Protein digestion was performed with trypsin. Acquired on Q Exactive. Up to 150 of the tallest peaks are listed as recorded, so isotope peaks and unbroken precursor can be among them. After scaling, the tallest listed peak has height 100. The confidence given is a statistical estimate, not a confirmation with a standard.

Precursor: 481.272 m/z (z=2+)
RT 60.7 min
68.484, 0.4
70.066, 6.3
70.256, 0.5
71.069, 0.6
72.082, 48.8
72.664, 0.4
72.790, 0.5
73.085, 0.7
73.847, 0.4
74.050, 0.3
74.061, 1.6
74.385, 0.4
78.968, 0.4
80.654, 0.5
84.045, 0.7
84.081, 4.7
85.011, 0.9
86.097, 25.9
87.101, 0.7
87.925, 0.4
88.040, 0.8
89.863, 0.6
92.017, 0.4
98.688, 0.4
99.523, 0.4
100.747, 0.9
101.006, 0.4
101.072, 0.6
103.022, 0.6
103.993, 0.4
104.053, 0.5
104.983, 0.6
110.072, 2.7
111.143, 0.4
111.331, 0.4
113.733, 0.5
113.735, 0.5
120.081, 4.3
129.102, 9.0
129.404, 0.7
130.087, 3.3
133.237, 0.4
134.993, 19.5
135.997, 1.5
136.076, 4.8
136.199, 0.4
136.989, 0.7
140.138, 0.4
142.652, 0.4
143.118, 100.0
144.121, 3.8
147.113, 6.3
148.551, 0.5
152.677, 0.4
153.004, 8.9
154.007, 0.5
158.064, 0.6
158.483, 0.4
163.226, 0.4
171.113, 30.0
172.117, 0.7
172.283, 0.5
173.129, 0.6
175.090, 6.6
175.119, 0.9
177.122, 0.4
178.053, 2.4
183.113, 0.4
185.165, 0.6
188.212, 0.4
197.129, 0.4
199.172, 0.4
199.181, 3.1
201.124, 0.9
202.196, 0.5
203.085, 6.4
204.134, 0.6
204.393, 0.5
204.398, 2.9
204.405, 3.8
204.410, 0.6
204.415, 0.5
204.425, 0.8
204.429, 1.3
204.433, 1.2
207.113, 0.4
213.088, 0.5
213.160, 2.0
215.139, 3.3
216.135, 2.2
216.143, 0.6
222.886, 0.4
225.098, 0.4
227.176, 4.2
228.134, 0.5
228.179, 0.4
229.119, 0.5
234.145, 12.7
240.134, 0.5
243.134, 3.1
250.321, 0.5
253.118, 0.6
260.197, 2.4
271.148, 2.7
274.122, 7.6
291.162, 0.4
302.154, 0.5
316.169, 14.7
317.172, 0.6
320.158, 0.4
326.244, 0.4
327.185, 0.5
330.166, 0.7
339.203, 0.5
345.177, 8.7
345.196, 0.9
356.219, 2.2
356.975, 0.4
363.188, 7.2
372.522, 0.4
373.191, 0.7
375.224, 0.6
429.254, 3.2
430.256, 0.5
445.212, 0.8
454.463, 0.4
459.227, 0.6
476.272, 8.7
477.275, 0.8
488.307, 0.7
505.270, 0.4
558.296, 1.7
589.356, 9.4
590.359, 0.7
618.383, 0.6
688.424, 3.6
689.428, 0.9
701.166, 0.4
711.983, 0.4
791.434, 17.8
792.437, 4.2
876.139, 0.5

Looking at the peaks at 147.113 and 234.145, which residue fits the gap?
Observed 87.032, residue mass 87.032, matched to serine (S).

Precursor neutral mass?
M = (m/z − 1.00728) × 2 = 960.529 Da.

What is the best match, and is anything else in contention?
AVCVLLESK (99%)

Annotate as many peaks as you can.
143.118: a2
72.082: imm V
171.113: b2
86.097: imm L/I
791.434: y7
316.169: int. CVL
234.145: y2
589.356: y5
129.102: y1-H2O
476.272: y4
345.177: y3-H2O
274.122: b3
363.188: y3
175.090: int. VC-CO
203.085: int. VC
147.113: y1
84.081: imm K-NH3
792.437: y7 isotope
227.176: int. LL
144.121: a2 isotope
688.424: y6
130.087: y1-NH3
215.139: int. LE-CO
429.254: int. CVLL
199.181: int. LL-CO
243.134: int. LE
216.135: y2-H2O
356.219: int. LLE
213.160: int. VL
345.196: a4
689.428: y6 isotope
477.275: y4 isotope
87.101: imm L/I isotope
590.359: y5 isotope
84.045: imm E-H2O
172.117: b2 isotope
73.085: imm V isotope
330.166: int. LES
373.191: b4
317.172: int. CVL isotope
185.165: int. VL-CO
216.143: int. LE-CO isotope
430.256: int. CVLL isotope
302.154: int. VCV
326.244: int. VLL
228.179: int. LL isotope

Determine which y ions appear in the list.
y1, y2, y3, y4, y5, y6 and y7.

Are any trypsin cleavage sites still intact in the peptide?
It has none.

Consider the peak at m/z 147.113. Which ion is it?
For m/z 147.113, the assignment is y1: the last residue (K), charge 1+.

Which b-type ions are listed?
b2, b3 and b4.